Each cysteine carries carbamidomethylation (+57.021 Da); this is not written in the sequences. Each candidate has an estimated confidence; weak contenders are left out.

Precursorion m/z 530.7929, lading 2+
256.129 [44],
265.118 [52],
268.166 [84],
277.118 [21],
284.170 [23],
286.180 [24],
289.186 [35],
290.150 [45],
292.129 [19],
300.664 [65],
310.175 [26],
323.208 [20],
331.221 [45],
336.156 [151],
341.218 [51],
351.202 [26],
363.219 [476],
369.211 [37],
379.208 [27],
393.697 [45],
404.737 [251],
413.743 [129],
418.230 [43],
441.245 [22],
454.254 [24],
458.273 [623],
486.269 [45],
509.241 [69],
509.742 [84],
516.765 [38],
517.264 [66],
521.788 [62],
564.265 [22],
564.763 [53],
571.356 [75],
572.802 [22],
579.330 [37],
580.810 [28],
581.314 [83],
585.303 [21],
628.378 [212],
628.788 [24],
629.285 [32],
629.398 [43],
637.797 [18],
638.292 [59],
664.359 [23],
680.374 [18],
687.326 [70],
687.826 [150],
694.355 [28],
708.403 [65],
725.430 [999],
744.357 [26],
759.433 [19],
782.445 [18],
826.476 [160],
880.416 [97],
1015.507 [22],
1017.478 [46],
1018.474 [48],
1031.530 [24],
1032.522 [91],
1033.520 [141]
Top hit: AYTPGIPVSR (near certain, 99%)
Mods: none
Formula: C48H77N13O14
Theoretical neutral mass: 1059.5713 Da
Precursor mass error: -0.0 ppm
Matched intensity: 64%
Bonds covered: 5 of 9
Protein: histidine kinase (MXAN_0612, Q1DEP3)
Residues: 109-118
Termini: one end was not made by the enzyme
Fragment ions:
458.273 → y4
571.356 → y5
286.180 → y5 2+
628.378 → y6
725.430 → y7
363.219 → y7 2+
826.476 → y8
413.743 → y8 2+
336.156 → b3
441.245 → y4-NH3
708.403 → y7-NH3
404.737 → y8-H2O 2+
486.269 → y9-H2O 2+
585.303 → b6-H2O
521.788 → precursor-H2O 2+
256.129 → internal-TPG
265.118 → internal-YT
268.166 → internal-PGI
369.211 → internal-TPGI

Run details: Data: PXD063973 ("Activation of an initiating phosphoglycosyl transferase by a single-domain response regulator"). Sample from Myxococcus xanthus DK 1622. Recorded for this sample: strain: DK1622 background; material: cells. The proteins were cleaved with trypsin. The measurements used Orbitrap Exploris 480 as the mass spectrometer and HCD for fragmentation.